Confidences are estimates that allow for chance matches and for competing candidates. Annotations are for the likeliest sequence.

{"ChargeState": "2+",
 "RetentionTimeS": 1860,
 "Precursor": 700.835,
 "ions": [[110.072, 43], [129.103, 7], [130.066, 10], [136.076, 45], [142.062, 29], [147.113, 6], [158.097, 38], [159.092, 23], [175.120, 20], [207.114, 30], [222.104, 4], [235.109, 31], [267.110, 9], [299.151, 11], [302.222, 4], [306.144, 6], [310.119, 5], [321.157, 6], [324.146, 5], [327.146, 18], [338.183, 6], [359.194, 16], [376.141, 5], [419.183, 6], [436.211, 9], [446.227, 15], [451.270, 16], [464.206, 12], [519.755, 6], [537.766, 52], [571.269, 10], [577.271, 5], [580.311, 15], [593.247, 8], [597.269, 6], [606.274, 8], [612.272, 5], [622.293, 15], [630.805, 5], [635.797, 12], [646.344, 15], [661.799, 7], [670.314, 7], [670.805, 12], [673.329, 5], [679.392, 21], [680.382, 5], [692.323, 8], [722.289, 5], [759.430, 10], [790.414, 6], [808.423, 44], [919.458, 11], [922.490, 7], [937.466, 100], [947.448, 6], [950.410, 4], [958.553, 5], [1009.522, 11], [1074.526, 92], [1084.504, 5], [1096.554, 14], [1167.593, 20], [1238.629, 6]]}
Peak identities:
110.072	imm(H)
136.076	imm(Y)
159.092	imm(W)
175.120	y1
267.110	int. HE
299.151	a2
310.119	b2-NH3
321.157	y2-NH3
324.146	int. WH
327.146	b2
338.183	y2
436.211	a3
451.270	y3
464.206	b3
537.766	y8 2+
580.311	y4
593.247	b4
622.293	y9-NH3 2+
630.805	y9 2+
692.323	precursor-NH3 2+
722.289	b5
790.414	y6-H2O
808.423	y6
919.458	y7-H2O
937.466	y7
950.410	b7
1074.526	y8
Top hit: [+26.0157]-NWHEEVELYR - very likely
Backbone bonds with an ion: 9 of 9; Order taken from the database: none

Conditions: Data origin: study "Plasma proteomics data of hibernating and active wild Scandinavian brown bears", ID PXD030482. The sample was sourced from Ursus arctos arctos. Protease used: trypsin. Setup: Q Exactive HF, HCD.